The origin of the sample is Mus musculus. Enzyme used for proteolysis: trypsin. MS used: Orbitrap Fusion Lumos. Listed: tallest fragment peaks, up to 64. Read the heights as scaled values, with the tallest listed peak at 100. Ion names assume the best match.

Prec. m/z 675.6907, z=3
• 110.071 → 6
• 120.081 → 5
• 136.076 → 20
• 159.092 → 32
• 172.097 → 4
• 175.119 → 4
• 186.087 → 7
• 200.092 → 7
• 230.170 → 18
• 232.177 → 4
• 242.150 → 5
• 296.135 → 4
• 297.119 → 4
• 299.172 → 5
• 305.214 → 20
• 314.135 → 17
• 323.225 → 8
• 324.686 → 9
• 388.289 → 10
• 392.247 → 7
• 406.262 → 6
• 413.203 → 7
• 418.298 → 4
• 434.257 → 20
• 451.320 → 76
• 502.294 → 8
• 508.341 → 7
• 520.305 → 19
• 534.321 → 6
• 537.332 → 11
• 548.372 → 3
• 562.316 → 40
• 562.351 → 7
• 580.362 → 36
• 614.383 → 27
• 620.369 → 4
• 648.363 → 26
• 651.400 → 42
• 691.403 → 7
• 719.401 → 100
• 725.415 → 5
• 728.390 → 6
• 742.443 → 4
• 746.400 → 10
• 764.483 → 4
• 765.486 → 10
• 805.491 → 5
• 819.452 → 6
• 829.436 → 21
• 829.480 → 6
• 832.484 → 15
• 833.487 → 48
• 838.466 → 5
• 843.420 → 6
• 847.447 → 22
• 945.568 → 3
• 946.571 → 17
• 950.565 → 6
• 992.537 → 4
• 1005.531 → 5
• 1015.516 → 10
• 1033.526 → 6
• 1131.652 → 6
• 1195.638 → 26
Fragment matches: imm(Y) at 136.08, imm(W) at 159.09, tag ion at 305.21, a1 at 406.26, b1 at 434.26, y1 at 451.32, a2 at 534.32, b2 at 562.32, y2 at 614.38, y3-NH3 at 725.42, b4-H2O at 728.39, y3 at 742.44, b4 at 746.40, a5 at 819.45, b5-H2O at 829.44, y4 at 829.48, b5 at 847.45, y5 at 992.54, a6 at 1005.53, b6-H2O at 1015.52, b6 at 1033.53
Plausible peptides:
1. (+304.21)-EQPSTWYSQYK(+304.21)	99%
Mods: a TMTpro tag on the N-terminus and a TMTpro tag on K11
Mass error: +0.1 ppm
Bonds covered: 9 of 10
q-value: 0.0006
Protein match: Isoform 2 of Collagen alpha-1(V) chain (Col5a1, O88207-2)
Residues: 1698-1708
Protein's organism: Mus musculus
Measured neutral mass: 2024.050 Da
Residues whose order the peaks leave open: P3-S4
Probably co-isolated: (+304.21)-SQQALLQGQLAEK(+304.21) (3+, m/z 674.73): b2 at 520.31, y2 at 580.36, b3 at 648.36, y3 at 651.40, b4 at 719.40, y4 at 764.48, b5 at 832.48, b6 at 945.57